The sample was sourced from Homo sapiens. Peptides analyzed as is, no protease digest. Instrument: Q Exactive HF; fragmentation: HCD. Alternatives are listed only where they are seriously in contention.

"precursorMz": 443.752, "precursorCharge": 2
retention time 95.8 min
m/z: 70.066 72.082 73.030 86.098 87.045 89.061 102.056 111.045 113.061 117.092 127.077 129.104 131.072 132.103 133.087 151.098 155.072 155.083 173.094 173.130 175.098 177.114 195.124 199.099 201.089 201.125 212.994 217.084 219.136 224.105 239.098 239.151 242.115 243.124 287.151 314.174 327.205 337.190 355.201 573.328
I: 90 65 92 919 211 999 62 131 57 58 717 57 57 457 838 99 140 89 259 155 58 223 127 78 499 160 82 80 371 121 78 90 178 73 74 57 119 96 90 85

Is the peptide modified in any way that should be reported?
None to report.

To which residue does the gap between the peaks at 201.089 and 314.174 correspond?
A difference of 113.085 is observed; it matches leucine or isoleucine (L/I), residue mass 113.084.

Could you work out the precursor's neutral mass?
885.489 Da, found by subtracting 1.00728 from the m/z and multiplying the difference by 2.

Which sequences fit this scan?
AELPGSLSL (prob. 0.99)

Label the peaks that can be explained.
70.066,imm. P
86.098,imm. L/I
102.056,imm. E
132.103,y1
173.094,a2
201.089,b2
201.125,y2-H2O
219.136,y2
224.105,int PGS-H2O
242.115,int PGS
314.174,b3
355.201,int LPGS
573.328,y6